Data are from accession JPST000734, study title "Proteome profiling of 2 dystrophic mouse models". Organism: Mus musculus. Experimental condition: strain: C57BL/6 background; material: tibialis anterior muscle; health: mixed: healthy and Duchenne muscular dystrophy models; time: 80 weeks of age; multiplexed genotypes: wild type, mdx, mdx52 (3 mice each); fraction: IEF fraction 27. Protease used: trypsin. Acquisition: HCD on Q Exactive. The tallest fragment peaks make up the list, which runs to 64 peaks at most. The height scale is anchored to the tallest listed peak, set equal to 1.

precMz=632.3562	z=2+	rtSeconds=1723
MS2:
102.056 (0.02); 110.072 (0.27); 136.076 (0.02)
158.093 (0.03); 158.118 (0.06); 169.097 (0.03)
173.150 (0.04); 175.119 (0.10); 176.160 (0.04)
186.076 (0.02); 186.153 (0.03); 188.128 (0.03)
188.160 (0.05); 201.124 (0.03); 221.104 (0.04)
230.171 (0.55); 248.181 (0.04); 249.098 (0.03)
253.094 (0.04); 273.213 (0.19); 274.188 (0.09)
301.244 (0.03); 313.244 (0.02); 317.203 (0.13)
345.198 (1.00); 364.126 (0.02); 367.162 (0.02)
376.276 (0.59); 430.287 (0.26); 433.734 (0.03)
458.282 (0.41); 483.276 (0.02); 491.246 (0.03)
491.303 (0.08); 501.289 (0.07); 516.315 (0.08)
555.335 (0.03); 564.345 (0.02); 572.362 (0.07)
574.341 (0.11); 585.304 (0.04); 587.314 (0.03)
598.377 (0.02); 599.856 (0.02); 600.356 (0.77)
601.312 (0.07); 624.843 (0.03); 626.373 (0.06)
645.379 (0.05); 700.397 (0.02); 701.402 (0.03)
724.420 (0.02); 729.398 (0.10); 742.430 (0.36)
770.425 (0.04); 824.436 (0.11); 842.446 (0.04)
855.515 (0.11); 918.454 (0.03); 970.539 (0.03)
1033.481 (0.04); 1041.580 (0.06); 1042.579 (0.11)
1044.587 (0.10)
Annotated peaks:
* 376.276 = y1 +K[TMT6plex]
* 491.303 = y2 +D
* 345.198 = b1 +[TMT6plex]-D
* 458.282 = b2 +L
* 555.335 = b3 +P
* 626.373 = b4 +A
* 574.341 = y3-CH4SO
* 645.379 = y4-CH4SO
* 742.430 = y5-CH4SO
* 855.515 = y6-CH4SO
* 824.436 = b6-CH4SO
* 317.203 = a1
* 430.287 = a2
* 598.377 = a4
* 600.356 = p-CH4SO^2
* 230.171 = intact tag
Suggested sequence: [TMT6plex]-DLPAM[Oxidation]DK[TMT6plex]
Match confidence: confident
Elemental formula: C49[13C]8H96N10[15N]2O17S; Mass error: +2.6 ppm; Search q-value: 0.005; From protein: Dysferlin (Dysf, Q9ESD7); Location: 1173-1179; Neutral mass: 1262.698 Da; Order taken from the database: none